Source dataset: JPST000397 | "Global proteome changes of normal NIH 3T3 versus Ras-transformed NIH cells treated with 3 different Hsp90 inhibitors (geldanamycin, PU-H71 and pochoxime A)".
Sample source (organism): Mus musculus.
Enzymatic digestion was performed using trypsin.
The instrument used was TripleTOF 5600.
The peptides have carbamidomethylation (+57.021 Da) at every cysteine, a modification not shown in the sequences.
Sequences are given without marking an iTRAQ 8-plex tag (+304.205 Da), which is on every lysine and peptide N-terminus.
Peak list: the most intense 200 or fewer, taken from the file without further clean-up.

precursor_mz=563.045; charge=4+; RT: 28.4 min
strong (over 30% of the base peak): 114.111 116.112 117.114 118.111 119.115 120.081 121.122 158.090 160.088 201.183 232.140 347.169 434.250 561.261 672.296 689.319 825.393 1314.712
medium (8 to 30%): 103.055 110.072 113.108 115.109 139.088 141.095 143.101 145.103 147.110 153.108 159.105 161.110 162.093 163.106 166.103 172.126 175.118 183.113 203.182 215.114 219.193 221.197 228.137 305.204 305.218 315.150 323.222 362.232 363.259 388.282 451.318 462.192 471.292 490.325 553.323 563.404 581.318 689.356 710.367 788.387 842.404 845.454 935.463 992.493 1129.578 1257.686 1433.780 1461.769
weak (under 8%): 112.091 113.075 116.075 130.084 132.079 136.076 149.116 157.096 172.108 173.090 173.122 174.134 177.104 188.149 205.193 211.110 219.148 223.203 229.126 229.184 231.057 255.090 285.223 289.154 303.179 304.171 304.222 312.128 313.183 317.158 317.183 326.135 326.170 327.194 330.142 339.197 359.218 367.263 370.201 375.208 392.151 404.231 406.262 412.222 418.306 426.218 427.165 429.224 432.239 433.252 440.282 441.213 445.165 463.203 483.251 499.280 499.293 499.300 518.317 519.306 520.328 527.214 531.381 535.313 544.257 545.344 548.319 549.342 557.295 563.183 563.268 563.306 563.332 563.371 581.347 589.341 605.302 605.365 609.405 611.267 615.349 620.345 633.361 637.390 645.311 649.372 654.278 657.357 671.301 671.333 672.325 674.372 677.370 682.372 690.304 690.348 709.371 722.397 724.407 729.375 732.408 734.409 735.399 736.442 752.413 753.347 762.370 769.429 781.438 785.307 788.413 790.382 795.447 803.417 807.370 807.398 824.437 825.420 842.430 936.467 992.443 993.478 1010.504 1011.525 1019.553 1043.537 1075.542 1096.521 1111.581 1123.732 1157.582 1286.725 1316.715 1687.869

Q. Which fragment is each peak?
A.
y(2)	232.14
b(1)	434.25
b(6)	1314.71
reporter	117.11
y(5)	561.26
y(6)	689.32
reporter	121.12
y(6)-NH3	672.30
y(3)	347.17
y(1)-NH3	158.09
reporter	119.12
reporter	116.11
reporter	118.11
b(4)	825.39
reporter	114.11
y(4)	462.19
reporter	115.11
b(7)	1461.77
reporter	113.11
b(2)	581.32
y(1)	175.12
a(7)	1433.78
y(7)	788.39
b(5)	1257.69
b(3)	710.37
y(2)-NH3	215.11
y(9)	992.49
y(8)	935.46
a(2)	553.32
internal KG	490.33
a(1)	406.26
y(3)-NH3	330.14
b(5)-H2O^2	620.35
a(3)	682.37
b(4)-H2O	807.37
y(6)-H2O	671.30
y(8) iso1	936.47
internal EDK	677.37
y(4)-NH3	445.17
internal FEDK	824.44
b(7)-H2O^2	722.40

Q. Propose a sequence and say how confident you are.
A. EFEDKGFVQVDDGR [99%]

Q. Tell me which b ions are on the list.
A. b1, b2, b3, b4, b5, b6 and b7.

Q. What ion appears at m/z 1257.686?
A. The m/z 1257.686 peak is b(5), meaning the first 5 residues (EFEDK), charge 1+.